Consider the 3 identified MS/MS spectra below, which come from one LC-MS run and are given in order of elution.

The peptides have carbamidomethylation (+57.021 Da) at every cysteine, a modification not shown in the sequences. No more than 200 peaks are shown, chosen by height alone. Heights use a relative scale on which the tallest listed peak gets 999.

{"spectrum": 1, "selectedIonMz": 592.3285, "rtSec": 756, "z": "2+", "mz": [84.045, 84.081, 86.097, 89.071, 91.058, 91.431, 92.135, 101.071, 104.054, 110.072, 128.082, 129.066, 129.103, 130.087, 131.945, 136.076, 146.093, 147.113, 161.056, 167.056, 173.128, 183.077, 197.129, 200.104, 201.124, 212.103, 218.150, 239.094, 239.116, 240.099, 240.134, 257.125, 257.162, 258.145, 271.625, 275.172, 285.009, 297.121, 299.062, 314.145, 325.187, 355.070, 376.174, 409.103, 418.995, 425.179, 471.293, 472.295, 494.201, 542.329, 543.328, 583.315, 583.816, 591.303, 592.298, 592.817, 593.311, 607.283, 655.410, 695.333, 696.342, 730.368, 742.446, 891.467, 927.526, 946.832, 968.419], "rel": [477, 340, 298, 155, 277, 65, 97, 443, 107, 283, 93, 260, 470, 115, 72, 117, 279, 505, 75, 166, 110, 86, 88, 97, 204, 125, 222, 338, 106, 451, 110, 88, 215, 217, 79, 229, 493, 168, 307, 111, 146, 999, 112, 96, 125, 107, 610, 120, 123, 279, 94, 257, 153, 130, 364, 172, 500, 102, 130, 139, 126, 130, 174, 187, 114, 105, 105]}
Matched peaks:
147.113 → y1 +K
275.172 → y2 +Q
471.293 → y4 +PV
542.329 → y5 +A
655.410 → y6 +I
742.446 → y7 +S
927.526 → y9 +GQ
257.125 → b2 +QQ
314.145 → b3 +G
129.103 → y1-H2O
130.087 → y1-NH3
257.162 → y2-H2O
258.145 → y2-NH3
239.116 → b2-H2O
240.099 → b2-NH3
297.121 → b3-NH3
425.179 → b4-NH3
891.467 → b9-H2O
101.071 → a1
583.315 → prec-H2O 2+
325.187 → internal PVQ
84.045 → imm(Q-NH3)
84.081 → imm(K-NH3)
86.097 → imm(L/I)
472.295 → y4 M+1
543.328 → y5 M+1
583.816 → prec-H2O 2+ M+1
Top hit: QQGQSIAPVQK (confident)

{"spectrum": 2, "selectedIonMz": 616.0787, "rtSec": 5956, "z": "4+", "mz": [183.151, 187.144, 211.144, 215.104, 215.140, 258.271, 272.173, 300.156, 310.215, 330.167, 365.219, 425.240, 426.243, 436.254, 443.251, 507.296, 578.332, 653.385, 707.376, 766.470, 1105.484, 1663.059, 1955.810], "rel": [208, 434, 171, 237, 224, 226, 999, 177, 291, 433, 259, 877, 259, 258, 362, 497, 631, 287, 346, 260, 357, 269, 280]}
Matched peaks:
365.219 → y3 +FAK
436.254 → y4 +A
507.296 → y5 +A
578.332 → y6 +A
707.376 → y7 +E
330.167 → b3 +LSE
443.251 → b4 +I
653.385 → b6 +IP
766.470 → b7 +L
1105.484 → y11-NH3
425.240 → b4-H2O
183.151 → internal IP-CO
211.144 → internal IP
215.104 → internal VD
310.215 → internal PLV
426.243 → b4-H2O M+1
Top hit: LSEIIPLVDVLFGNEDEAAAFAK (probable)

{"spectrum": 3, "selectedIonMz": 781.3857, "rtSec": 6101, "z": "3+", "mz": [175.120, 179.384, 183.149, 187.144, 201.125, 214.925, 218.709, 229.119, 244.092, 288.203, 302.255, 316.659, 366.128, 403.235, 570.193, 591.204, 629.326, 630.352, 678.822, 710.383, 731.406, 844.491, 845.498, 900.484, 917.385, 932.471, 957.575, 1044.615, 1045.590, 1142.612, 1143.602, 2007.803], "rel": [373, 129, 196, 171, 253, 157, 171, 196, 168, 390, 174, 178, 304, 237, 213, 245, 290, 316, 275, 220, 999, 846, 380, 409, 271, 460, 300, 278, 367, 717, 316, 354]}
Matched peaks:
175.120 → y1 +R
403.235 → y3 +VE
630.352 → y5 +NL
731.406 → y6 +T
844.491 → y7 +L
957.575 → y8 +L
1044.615 → y9 +S
244.092 → b2 +EN
591.204 → b5-H2O
917.385 → b8-H2O
201.125 → internal SL
229.119 → internal DI
366.128 → internal SYD
845.498 → y7 M+1
Top hit: ENSYDINVMMTSLLTNLVER (probable)

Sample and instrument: The protease used was trypsin. Fragmentation | HCD.